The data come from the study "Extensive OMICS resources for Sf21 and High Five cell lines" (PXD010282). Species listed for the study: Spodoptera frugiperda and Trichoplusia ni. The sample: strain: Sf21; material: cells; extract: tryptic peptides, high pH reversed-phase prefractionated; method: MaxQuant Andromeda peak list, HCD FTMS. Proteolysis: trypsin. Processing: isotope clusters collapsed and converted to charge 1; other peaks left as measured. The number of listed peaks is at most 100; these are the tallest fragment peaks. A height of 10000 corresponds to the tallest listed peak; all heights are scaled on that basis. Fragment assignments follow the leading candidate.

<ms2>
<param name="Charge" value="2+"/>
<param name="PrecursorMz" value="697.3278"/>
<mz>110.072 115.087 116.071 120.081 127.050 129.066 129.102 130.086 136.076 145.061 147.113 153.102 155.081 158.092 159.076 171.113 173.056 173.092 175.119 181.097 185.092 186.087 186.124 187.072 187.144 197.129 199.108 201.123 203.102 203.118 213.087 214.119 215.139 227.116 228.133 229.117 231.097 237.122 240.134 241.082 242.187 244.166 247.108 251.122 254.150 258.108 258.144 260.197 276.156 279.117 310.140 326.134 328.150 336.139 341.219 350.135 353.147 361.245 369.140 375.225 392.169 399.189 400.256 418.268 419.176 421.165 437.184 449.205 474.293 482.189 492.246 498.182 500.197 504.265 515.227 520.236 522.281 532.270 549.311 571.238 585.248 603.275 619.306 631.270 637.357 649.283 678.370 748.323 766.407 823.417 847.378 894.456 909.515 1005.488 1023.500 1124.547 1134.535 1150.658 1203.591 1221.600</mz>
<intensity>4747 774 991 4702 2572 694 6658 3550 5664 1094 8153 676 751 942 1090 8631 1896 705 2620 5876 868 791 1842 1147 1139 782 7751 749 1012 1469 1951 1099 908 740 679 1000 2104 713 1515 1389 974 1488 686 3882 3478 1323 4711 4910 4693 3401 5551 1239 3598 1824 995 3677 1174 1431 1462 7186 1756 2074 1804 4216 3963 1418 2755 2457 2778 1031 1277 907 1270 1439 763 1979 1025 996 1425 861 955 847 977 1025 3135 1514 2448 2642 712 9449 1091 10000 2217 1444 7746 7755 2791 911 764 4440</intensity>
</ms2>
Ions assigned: y1-H2O+ 129.102, y1-NH3+ 130.086, imm(Y) 136.076, a2+ 145.061, y1+ 147.113, b2+ 173.056, int. EAG 258.108, y2-H2O+ 258.144, y2+ 276.156, int. PTE-H2O 310.140, int. PTE 328.150, int. GEY 350.135, b4-H2O+ 353.147, y3+ 375.225, int. PTEA 399.189, int. GEYV 449.205, y4+ 474.293, b5-H2O+ 482.189, b5+ 500.197, b6+ 571.238, int. PTEAGE 585.248, y5+ 637.357, y6+ 766.407, y7+ 823.417, y8+ 894.456, y9-H2O+ 1005.488, y9+ 1023.500, y10+ 1124.547, y11-H2O+ 1203.591, y11+ 1221.600
Candidate: GDPTEAGEYVVEK
Reliability: 0.99
Mods: none
Theoretical neutral mass: 1392.6409 Da
Precursor error: +0.1 ppm
Intensity explained: 46%
Bonds covered: 11 of 12
Neutral mass: 1392.641 Da
Order taken from the database: G1-D2